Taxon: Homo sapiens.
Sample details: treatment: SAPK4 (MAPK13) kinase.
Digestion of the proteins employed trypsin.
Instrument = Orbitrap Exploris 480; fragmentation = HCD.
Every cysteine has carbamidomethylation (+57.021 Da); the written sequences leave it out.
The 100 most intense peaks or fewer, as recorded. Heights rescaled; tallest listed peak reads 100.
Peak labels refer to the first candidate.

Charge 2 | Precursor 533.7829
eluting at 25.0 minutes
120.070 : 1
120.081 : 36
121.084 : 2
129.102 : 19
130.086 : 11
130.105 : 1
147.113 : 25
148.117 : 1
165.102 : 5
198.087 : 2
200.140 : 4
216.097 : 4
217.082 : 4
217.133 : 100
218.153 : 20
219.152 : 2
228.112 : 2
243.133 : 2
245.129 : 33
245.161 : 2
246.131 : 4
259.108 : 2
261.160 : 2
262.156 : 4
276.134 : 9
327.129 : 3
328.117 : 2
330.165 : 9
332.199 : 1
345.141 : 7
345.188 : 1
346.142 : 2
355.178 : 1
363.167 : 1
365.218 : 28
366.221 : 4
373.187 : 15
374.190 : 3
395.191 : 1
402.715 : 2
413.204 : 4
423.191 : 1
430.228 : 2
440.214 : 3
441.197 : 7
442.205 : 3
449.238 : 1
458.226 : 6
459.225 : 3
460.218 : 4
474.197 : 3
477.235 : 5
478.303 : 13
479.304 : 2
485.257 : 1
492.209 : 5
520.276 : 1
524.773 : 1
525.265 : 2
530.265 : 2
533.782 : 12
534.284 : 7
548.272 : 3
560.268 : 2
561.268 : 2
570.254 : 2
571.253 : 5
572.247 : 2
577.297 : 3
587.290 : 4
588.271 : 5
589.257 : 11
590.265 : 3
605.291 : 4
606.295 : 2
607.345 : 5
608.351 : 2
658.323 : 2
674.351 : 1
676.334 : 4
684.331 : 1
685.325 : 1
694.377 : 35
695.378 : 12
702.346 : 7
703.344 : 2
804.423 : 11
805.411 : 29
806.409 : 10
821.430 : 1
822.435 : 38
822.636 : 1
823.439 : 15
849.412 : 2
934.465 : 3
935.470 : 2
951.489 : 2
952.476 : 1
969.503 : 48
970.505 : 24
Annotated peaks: 147.113 y1 +K; 218.153 y2 +A; 365.218 y3 +F; 478.303 y4 +I; 607.345 y5 +E; 694.377 y6 +S; 822.435 y7 +Q; 969.503 y8 +F; 485.257 y8^2; 245.129 b2 +PF; 373.187 b3 +Q; 460.218 b4 +S; 589.257 b5 +E; 702.346 b6 +I; 849.412 b7 +F; 129.102 y1-H2O; 130.086 y1-NH3; 200.140 y2-H2O; 804.423 y7-H2O; 805.411 y7-NH3; 402.715 y7-H2O^2; 951.489 y8-H2O; 952.476 y8-NH3; 355.178 b3-H2O; 442.205 b4-H2O; 571.253 b5-H2O; 684.331 b6-H2O; 685.325 b6-NH3; 217.133 a2; 345.188 a3; 561.268 a5; 674.351 a6; 524.773 prec-H2O^2; 525.265 prec-NH3^2; 533.782 prec^2; 198.087 QS-H2O internal; 216.097 QS internal; 217.082 SE internal; 243.133 EI internal; 261.160 IF internal; 276.134 FQ internal; 327.129 QSE-H2O internal; 330.165 SEI internal; 332.199 IFA internal; 345.141 QSE internal; 363.167 FQS internal; 458.226 QSEI internal; 477.235 SEIF internal; 492.209 FQSE internal; 120.081 immonium F; 121.084 immonium F iso1; 130.105 y1-H2O iso1; 148.117 y1 iso1; 246.131 b2 iso1; 346.142 QSE internal iso1; 366.221 y3 iso1; 374.190 b3 iso1; 459.225 QSEI internal iso1; 479.304 y4 iso1; 534.284 prec^2 iso1; 590.265 b5 iso1; 608.351 y5 iso1; 695.378 y6 iso1; 703.344 b6 iso1; 806.409 y7-NH3 iso1; 823.439 y7 iso1; 970.505 y8 iso1
Peptide call: PFQSEIFAK 0.50; PFQSELFAK 0.50